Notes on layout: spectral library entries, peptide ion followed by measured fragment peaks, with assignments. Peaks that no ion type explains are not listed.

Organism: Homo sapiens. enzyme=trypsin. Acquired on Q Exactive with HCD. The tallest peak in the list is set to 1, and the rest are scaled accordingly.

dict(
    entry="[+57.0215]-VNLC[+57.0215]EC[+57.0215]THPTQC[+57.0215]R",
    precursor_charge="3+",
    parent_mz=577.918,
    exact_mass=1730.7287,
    mz_array=[101.071,102.055,110.071,129.102,133.043,171.113,175.119,199.108,200.140,228.135,243.144,262.086,271.140,274.123,290.081,335.151,384.225,388.165,450.114,463.209,530.232,564.257,585.744,594.748,644.287,661.310,666.251,674.763,731.306,779.813,780.317,788.329,798.368,899.421,1059.442,1188.490,1348.521],
    intensity_array=[0.020,0.024,0.095,1.000,0.055,0.012,0.060,0.012,0.074,0.042,0.011,0.017,0.167,0.025,0.035,0.026,0.034,0.015,0.014,0.022,0.014,0.026,0.017,0.029,0.020,0.397,0.013,0.055,0.047,0.021,0.027,0.036,0.081,0.047,0.036,0.023,0.016],
    annotation=["imm Q","imm E","imm H","a1","imm C(cam)","PT-CO internal","y1","PT internal","NL-CO internal","NL internal","a2","C[+57.0215]T internal","b2","LC[+57.0215] internal","C[+57.0215]E internal","y2","b3","NLC[+57.0215] internal","C[+57.0215]EC[+57.0215] internal","y3","y8(2+)","y4","y9-H2O(2+)","y9(2+)","y5-NH3","y5","y10-NH3(2+)","y10(2+)","y11(2+)","y12-NH3(2+)","y12-NH3(2+) M+1","y12(2+)","y6","y7","y8","y9","y10"]
)
Assignment confidence: strong, 85%

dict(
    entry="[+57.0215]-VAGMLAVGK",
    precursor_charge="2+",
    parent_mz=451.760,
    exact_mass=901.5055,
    mz_array=[104.053,129.102,130.086,147.113,186.123,189.070,200.139,204.134,228.134,260.106,285.156,302.153,303.202,373.190,374.238,487.323,675.385,746.424],
    intensity_array=[0.013,1.000,0.023,0.027,0.016,0.012,0.286,0.068,0.076,0.012,0.031,0.035,0.052,0.051,0.035,0.022,0.102,0.069],
    annotation=["imm M","a1","y1-NH3","y1","y2-H2O","GM internal","a2","y2","b2","AGM internal","b3","GML internal","y3","AGML internal","y4","y5","y7","y8"]
)
Assignment confidence: strong, 90%

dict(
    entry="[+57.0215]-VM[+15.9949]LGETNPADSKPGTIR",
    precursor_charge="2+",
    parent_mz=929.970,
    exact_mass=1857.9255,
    mz_array=[129.102,175.119,240.134,256.129,261.127,288.202,304.133,313.152,313.185,417.216,474.237,499.247,526.300,543.326,603.282,686.319,758.450,778.402,818.366,851.922,873.476,897.975,921.460,1041.569,1155.627,1256.671,1442.715,1555.803],
    intensity_array=[1.000,0.223,0.110,0.034,0.046,0.033,0.642,0.203,0.031,0.241,0.082,0.085,0.037,0.645,0.142,0.035,0.420,0.036,0.096,0.030,0.088,0.273,0.071,0.564,0.150,0.171,0.228,0.171],
    annotation=["a1","y1","b2-CH4SO","PGT internal","M[+15.9949]L internal","y2","b2","TNP internal","SKP internal","b3","b4","PADSK internal","y5-NH3","y5","b5","b6-H2O","y7","y15(2+)","b7","y16(2+)","y8","precursor-CH4SO(2+)","precursor-NH3(2+)","y10","y11","y12","y14","y15"]
)
Assignment confidence: strong, 90%